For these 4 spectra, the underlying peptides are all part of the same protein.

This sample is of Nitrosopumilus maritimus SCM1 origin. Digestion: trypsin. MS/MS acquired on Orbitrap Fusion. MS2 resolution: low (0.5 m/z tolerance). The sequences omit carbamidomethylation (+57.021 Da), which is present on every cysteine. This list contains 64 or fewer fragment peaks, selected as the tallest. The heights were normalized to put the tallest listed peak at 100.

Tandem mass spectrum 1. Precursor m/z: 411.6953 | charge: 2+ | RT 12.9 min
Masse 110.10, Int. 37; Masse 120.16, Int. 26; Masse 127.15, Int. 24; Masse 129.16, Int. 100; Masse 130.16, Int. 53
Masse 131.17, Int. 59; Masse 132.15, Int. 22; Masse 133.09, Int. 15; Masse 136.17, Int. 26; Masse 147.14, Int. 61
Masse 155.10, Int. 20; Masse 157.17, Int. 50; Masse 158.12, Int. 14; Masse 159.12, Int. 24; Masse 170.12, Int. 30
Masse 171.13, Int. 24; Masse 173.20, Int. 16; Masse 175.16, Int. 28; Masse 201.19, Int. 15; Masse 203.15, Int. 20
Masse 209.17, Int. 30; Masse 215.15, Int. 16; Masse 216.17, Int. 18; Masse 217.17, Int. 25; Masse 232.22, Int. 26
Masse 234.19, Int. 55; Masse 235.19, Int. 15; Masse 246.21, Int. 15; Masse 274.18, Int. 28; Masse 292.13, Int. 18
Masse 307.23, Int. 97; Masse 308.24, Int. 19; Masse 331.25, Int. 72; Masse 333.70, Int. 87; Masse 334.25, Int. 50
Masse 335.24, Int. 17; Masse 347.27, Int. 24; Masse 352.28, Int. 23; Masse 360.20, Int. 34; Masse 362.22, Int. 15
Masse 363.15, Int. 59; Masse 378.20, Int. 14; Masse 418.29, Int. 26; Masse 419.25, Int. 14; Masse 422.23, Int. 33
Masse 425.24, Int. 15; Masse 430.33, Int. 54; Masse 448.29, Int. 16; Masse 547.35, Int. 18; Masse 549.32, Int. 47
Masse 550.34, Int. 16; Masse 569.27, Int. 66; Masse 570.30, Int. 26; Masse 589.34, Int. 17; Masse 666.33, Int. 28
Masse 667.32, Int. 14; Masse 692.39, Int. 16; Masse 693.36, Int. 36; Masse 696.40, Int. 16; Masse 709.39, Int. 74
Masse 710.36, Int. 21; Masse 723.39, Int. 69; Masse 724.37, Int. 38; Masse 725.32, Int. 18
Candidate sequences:
1. VGPFDCK - 99%
Peak labels:
Masse 110.10, Int. 37 (unknown); Masse 120.16, Int. 26 (imm F); Masse 127.15, Int. 24 (unknown); Masse 129.16, Int. 100 (a2); Masse 130.16, Int. 53 (unknown)
Masse 131.17, Int. 59 (unknown); Masse 132.15, Int. 22 (unknown); Masse 133.09, Int. 15 (unknown); Masse 136.17, Int. 26 (unknown); Masse 147.14, Int. 61 (y1)
Masse 155.10, Int. 20 (unknown); Masse 157.17, Int. 50 (b2); Masse 158.12, Int. 14 (unknown); Masse 159.12, Int. 24 (unknown); Masse 170.12, Int. 30 (unknown)
Masse 171.13, Int. 24 (unknown); Masse 173.20, Int. 16 (unknown); Masse 175.16, Int. 28 (unknown); Masse 201.19, Int. 15 (unknown); Masse 203.15, Int. 20 (unknown)
Masse 209.17, Int. 30 (unknown); Masse 215.15, Int. 16 (unknown); Masse 216.17, Int. 18 (unknown); Masse 217.17, Int. 25 (unknown); Masse 232.22, Int. 26 (unknown)
Masse 234.19, Int. 55 (unknown); Masse 235.19, Int. 15 (unknown); Masse 246.21, Int. 15 (unknown); Masse 274.18, Int. 28 (unknown); Masse 292.13, Int. 18 (unknown)
Masse 307.23, Int. 97 (y2); Masse 308.24, Int. 19 (unknown); Masse 331.25, Int. 72 (unknown); Masse 333.70, Int. 87 (y5++); Masse 334.25, Int. 50 (unknown)
Masse 335.24, Int. 17 (unknown); Masse 347.27, Int. 24 (unknown); Masse 352.28, Int. 23 (unknown); Masse 360.20, Int. 34 (unknown); Masse 362.22, Int. 15 (y6++)
Masse 363.15, Int. 59 (unknown); Masse 378.20, Int. 14 (unknown); Masse 418.29, Int. 26 (unknown); Masse 419.25, Int. 14 (unknown); Masse 422.23, Int. 33 (y3)
Masse 425.24, Int. 15 (unknown); Masse 430.33, Int. 54 (unknown); Masse 448.29, Int. 16 (unknown); Masse 547.35, Int. 18 (unknown); Masse 549.32, Int. 47 (unknown)
Masse 550.34, Int. 16 (unknown); Masse 569.27, Int. 66 (y4); Masse 570.30, Int. 26 (y4 isotope); Masse 589.34, Int. 17 (unknown); Masse 666.33, Int. 28 (y5)
Masse 667.32, Int. 14 (y5 isotope); Masse 692.39, Int. 16 (unknown); Masse 693.36, Int. 36 (unknown); Masse 696.40, Int. 16 (unknown); Masse 709.39, Int. 74 (unknown)
Masse 710.36, Int. 21 (unknown); Masse 723.39, Int. 69 (y6); Masse 724.37, Int. 38 (y6 isotope); Masse 725.32, Int. 18 (unknown)

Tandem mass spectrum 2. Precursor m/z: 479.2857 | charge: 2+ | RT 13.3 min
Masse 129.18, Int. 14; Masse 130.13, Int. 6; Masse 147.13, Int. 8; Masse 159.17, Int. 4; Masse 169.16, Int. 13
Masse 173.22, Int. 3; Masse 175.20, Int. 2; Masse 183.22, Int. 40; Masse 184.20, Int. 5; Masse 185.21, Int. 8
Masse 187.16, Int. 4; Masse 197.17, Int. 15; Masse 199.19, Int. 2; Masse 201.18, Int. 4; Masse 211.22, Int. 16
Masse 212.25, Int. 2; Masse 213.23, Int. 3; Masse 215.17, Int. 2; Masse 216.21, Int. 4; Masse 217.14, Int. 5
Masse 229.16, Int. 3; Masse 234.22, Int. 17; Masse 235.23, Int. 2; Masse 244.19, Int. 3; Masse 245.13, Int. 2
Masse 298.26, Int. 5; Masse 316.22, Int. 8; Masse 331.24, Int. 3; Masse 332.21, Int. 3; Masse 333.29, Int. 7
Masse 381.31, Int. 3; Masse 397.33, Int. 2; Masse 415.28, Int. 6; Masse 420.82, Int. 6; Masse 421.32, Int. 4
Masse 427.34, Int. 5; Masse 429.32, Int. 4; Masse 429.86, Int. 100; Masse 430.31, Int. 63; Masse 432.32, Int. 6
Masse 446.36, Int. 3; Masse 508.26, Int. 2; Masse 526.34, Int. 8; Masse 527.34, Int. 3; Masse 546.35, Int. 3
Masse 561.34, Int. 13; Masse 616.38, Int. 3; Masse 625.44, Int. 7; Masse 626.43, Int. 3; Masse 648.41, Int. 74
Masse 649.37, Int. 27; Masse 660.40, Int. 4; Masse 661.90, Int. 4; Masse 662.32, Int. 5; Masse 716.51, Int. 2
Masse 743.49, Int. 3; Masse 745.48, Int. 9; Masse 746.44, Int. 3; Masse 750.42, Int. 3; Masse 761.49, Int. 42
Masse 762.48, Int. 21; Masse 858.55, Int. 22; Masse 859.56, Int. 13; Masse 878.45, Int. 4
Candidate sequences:
1. VPISEVVSK - 99%
Peak labels:
Masse 129.18, Int. 14 (y1-H2O); Masse 130.13, Int. 6 (unknown); Masse 147.13, Int. 8 (y1); Masse 159.17, Int. 4 (unknown); Masse 169.16, Int. 13 (a2)
Masse 173.22, Int. 3 (unknown); Masse 175.20, Int. 2 (unknown); Masse 183.22, Int. 40 (unknown); Masse 184.20, Int. 5 (unknown); Masse 185.21, Int. 8 (unknown)
Masse 187.16, Int. 4 (unknown); Masse 197.17, Int. 15 (b2); Masse 199.19, Int. 2 (unknown); Masse 201.18, Int. 4 (unknown); Masse 211.22, Int. 16 (unknown)
Masse 212.25, Int. 2 (unknown); Masse 213.23, Int. 3 (unknown); Masse 215.17, Int. 2 (unknown); Masse 216.21, Int. 4 (y2-H2O); Masse 217.14, Int. 5 (y2-NH3)
Masse 229.16, Int. 3 (unknown); Masse 234.22, Int. 17 (y2); Masse 235.23, Int. 2 (unknown); Masse 244.19, Int. 3 (unknown); Masse 245.13, Int. 2 (unknown)
Masse 298.26, Int. 5 (unknown); Masse 316.22, Int. 8 (unknown); Masse 331.24, Int. 3 (unknown); Masse 332.21, Int. 3 (unknown); Masse 333.29, Int. 7 (y3)
Masse 381.31, Int. 3 (y7++); Masse 397.33, Int. 2 (b4); Masse 415.28, Int. 6 (y4-NH3); Masse 420.82, Int. 6 (unknown); Masse 421.32, Int. 4 (unknown)
Masse 427.34, Int. 5 (unknown); Masse 429.32, Int. 4 (unknown); Masse 429.86, Int. 100 (y8++); Masse 430.31, Int. 63 (unknown); Masse 432.32, Int. 6 (y4)
Masse 446.36, Int. 3 (unknown); Masse 508.26, Int. 2 (b5-H2O); Masse 526.34, Int. 8 (b5); Masse 527.34, Int. 3 (b5 isotope); Masse 546.35, Int. 3 (unknown)
Masse 561.34, Int. 13 (y5); Masse 616.38, Int. 3 (unknown); Masse 625.44, Int. 7 (b6); Masse 626.43, Int. 3 (b6 isotope); Masse 648.41, Int. 74 (y6)
Masse 649.37, Int. 27 (y6 isotope); Masse 660.40, Int. 4 (unknown); Masse 661.90, Int. 4 (unknown); Masse 662.32, Int. 5 (unknown); Masse 716.51, Int. 2 (unknown)
Masse 743.49, Int. 3 (y7-H2O); Masse 745.48, Int. 9 (unknown); Masse 746.44, Int. 3 (unknown); Masse 750.42, Int. 3 (unknown); Masse 761.49, Int. 42 (y7)
Masse 762.48, Int. 21 (y7 isotope); Masse 858.55, Int. 22 (y8); Masse 859.56, Int. 13 (y8 isotope); Masse 878.45, Int. 4 (unknown)

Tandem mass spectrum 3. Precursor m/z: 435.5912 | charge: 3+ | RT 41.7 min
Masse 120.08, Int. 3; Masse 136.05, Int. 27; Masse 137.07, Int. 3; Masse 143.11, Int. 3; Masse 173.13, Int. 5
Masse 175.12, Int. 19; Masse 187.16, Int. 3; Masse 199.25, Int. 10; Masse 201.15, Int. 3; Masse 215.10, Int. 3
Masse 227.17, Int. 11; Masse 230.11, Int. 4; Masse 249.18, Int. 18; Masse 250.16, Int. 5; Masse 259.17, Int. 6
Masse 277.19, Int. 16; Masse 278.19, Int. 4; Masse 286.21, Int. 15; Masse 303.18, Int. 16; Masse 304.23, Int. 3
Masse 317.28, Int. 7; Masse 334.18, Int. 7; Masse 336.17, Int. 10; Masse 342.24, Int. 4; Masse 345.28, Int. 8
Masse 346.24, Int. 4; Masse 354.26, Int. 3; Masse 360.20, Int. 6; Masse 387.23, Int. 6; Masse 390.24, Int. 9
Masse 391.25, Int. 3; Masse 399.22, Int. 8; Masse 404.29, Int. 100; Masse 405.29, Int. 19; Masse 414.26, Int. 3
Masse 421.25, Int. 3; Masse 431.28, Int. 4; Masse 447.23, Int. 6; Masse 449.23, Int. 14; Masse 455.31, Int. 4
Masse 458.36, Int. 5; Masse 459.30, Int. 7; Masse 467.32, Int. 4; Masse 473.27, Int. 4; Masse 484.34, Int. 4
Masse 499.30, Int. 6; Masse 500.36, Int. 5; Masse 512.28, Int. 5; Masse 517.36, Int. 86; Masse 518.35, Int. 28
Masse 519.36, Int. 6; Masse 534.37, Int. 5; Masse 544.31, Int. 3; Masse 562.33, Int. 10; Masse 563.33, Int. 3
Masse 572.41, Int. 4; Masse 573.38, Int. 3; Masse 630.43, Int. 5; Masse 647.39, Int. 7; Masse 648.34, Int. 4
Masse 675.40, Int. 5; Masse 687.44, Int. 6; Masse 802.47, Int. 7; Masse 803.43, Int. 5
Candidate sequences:
1. YLLLDGIITQR - 99%
Peak labels:
Masse 120.08, Int. 3 (unknown); Masse 136.05, Int. 27 (imm Y); Masse 137.07, Int. 3 (unknown); Masse 143.11, Int. 3 (unknown); Masse 173.13, Int. 5 (unknown)
Masse 175.12, Int. 19 (y1); Masse 187.16, Int. 3 (unknown); Masse 199.25, Int. 10 (unknown); Masse 201.15, Int. 3 (unknown); Masse 215.10, Int. 3 (unknown)
Masse 227.17, Int. 11 (unknown); Masse 230.11, Int. 4 (unknown); Masse 249.18, Int. 18 (a2); Masse 250.16, Int. 5 (unknown); Masse 259.17, Int. 6 (unknown)
Masse 277.19, Int. 16 (b2); Masse 278.19, Int. 4 (unknown); Masse 286.21, Int. 15 (y2-NH3); Masse 303.18, Int. 16 (y2); Masse 304.23, Int. 3 (unknown)
Masse 317.28, Int. 7 (unknown); Masse 334.18, Int. 7 (unknown); Masse 336.17, Int. 10 (unknown); Masse 342.24, Int. 4 (unknown); Masse 345.28, Int. 8 (unknown)
Masse 346.24, Int. 4 (unknown); Masse 354.26, Int. 3 (unknown); Masse 360.20, Int. 6 (unknown); Masse 387.23, Int. 6 (y3-NH3); Masse 390.24, Int. 9 (b3)
Masse 391.25, Int. 3 (b3 isotope); Masse 399.22, Int. 8 (unknown); Masse 404.29, Int. 100 (y3); Masse 405.29, Int. 19 (y3 isotope); Masse 414.26, Int. 3 (unknown)
Masse 421.25, Int. 3 (unknown); Masse 431.28, Int. 4 (unknown); Masse 447.23, Int. 6 (unknown); Masse 449.23, Int. 14 (y8-H2O++); Masse 455.31, Int. 4 (unknown)
Masse 458.36, Int. 5 (y8++); Masse 459.30, Int. 7 (unknown); Masse 467.32, Int. 4 (unknown); Masse 473.27, Int. 4 (unknown); Masse 484.34, Int. 4 (unknown)
Masse 499.30, Int. 6 (y4-H2O); Masse 500.36, Int. 5 (unknown); Masse 512.28, Int. 5 (unknown); Masse 517.36, Int. 86 (y4); Masse 518.35, Int. 28 (y4 isotope)
Masse 519.36, Int. 6 (unknown); Masse 534.37, Int. 5 (unknown); Masse 544.31, Int. 3 (unknown); Masse 562.33, Int. 10 (y10-H2O++); Masse 563.33, Int. 3 (unknown)
Masse 572.41, Int. 4 (unknown); Masse 573.38, Int. 3 (unknown); Masse 630.43, Int. 5 (y5); Masse 647.39, Int. 7 (unknown); Masse 648.34, Int. 4 (unknown)
Masse 675.40, Int. 5 (b6); Masse 687.44, Int. 6 (y6); Masse 802.47, Int. 7 (y7); Masse 803.43, Int. 5 (y7 isotope)

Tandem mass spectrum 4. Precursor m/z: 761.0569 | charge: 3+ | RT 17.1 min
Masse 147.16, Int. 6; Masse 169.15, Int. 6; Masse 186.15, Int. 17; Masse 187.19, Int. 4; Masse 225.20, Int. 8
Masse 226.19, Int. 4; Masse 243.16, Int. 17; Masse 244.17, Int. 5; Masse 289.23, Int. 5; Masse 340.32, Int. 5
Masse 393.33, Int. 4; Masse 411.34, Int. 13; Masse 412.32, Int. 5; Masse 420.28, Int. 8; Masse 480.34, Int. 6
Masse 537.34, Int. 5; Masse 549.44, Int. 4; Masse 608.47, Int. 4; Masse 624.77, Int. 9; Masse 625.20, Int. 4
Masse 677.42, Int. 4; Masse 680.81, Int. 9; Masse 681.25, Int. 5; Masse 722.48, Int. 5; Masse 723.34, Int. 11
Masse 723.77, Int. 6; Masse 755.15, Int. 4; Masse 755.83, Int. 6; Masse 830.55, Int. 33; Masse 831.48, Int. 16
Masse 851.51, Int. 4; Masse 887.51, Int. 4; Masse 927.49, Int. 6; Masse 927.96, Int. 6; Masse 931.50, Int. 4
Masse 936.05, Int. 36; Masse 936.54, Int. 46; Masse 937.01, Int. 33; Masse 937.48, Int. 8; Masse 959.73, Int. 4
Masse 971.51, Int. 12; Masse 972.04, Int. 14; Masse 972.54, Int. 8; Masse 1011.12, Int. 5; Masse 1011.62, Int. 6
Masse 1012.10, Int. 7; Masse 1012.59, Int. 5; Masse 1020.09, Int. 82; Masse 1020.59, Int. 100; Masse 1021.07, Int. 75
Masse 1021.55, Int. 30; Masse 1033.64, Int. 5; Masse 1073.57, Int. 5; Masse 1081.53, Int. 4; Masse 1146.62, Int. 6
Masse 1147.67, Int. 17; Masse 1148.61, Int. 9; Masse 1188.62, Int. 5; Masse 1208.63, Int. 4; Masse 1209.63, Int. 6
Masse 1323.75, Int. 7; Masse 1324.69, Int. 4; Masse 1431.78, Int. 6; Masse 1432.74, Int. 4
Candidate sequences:
1. GGKPAPTLQNEDDKPLAEMAAK - 99%
Peak labels:
Masse 147.16, Int. 6 (y1); Masse 169.15, Int. 6 (unknown); Masse 186.15, Int. 17 (unknown); Masse 187.19, Int. 4 (unknown); Masse 225.20, Int. 8 (b3-H2O)
Masse 226.19, Int. 4 (unknown); Masse 243.16, Int. 17 (b3); Masse 244.17, Int. 5 (unknown); Masse 289.23, Int. 5 (y3); Masse 340.32, Int. 5 (b4)
Masse 393.33, Int. 4 (b5-H2O); Masse 411.34, Int. 13 (b5); Masse 412.32, Int. 5 (unknown); Masse 420.28, Int. 8 (y4); Masse 480.34, Int. 6 (unknown)
Masse 537.34, Int. 5 (y10++); Masse 549.44, Int. 4 (y5); Masse 608.47, Int. 4 (unknown); Masse 624.77, Int. 9 (y17+++); Masse 625.20, Int. 4 (unknown)
Masse 677.42, Int. 4 (unknown); Masse 680.81, Int. 9 (y19+++); Masse 681.25, Int. 5 (unknown); Masse 722.48, Int. 5 (b8); Masse 723.34, Int. 11 (y20+++)
Masse 723.77, Int. 6 (unknown); Masse 755.15, Int. 4 (unknown); Masse 755.83, Int. 6 (unknown); Masse 830.55, Int. 33 (y8); Masse 831.48, Int. 16 (unknown)
Masse 851.51, Int. 4 (unknown); Masse 887.51, Int. 4 (y16++); Masse 927.49, Int. 6 (unknown); Masse 927.96, Int. 6 (unknown); Masse 931.50, Int. 4 (b18++)
Masse 936.05, Int. 36 (y17++); Masse 936.54, Int. 46 (unknown); Masse 937.01, Int. 33 (unknown); Masse 937.48, Int. 8 (unknown); Masse 959.73, Int. 4 (unknown)
Masse 971.51, Int. 12 (y18++); Masse 972.04, Int. 14 (unknown); Masse 972.54, Int. 8 (unknown); Masse 1011.12, Int. 5 (y19-H2O++); Masse 1011.62, Int. 6 (unknown)
Masse 1012.10, Int. 7 (unknown); Masse 1012.59, Int. 5 (unknown); Masse 1020.09, Int. 82 (y19++); Masse 1020.59, Int. 100 (unknown); Masse 1021.07, Int. 75 (unknown)
Masse 1021.55, Int. 30 (unknown); Masse 1033.64, Int. 5 (unknown); Masse 1073.57, Int. 5 (y10); Masse 1081.53, Int. 4 (unknown); Masse 1146.62, Int. 6 (unknown)
Masse 1147.67, Int. 17 (unknown); Masse 1148.61, Int. 9 (unknown); Masse 1188.62, Int. 5 (y11); Masse 1208.63, Int. 4 (b12); Masse 1209.63, Int. 6 (unknown)
Masse 1323.75, Int. 7 (b13); Masse 1324.69, Int. 4 (b13 isotope); Masse 1431.78, Int. 6 (y13); Masse 1432.74, Int. 4 (y13 isotope)

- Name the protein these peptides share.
  DNA primase DnaG (dnaG, A9A2F9).

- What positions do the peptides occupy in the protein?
  VGPFDCK (95-101), GGKPAPTLQNEDDKPLAEMAAK (270-291), VPISEVVSK (315-323), YLLLDGIITQR (332-342).

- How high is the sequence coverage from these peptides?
  Covered residues: 49/380 (13%).